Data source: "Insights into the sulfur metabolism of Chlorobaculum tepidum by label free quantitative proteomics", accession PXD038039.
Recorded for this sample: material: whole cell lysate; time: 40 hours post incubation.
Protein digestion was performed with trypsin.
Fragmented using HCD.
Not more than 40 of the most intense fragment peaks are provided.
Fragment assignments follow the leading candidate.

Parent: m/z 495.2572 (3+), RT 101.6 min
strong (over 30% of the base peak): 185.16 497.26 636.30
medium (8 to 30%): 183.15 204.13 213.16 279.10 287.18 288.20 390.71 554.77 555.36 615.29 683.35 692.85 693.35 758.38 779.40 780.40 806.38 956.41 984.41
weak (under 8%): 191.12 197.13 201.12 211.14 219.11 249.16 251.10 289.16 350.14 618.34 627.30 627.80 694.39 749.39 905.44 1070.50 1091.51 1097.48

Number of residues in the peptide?
It contains 12 residues.

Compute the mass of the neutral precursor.
Result 1482.750 Da; calc: (m/z − 1.00728) × 3.

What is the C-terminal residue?
Arginine, R.

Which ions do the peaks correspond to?
288.20 = y2+ | 287.18 = y4++ | 497.26 = y8++ | 554.77 = y9++ | 636.30 = y10++ | 692.85 = y11++ | 213.16 = b2+ | 758.38 = y6-NH3+ | 905.44 = y7-NH3+ | 1091.51 = y9-NH3+ | 627.30 = y10-H2O++ | 185.16 = a2+ | 191.12 = int(AF-CO) | 219.11 = int(AF) | 251.10 = int(YD-CO) | 279.10 = int(YD) | 350.14 = int(YDA) | 693.35 = y11++ M+1

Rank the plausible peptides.
VIYDAFSDRELR
Certainty: 0.99
Alternative assignments: none close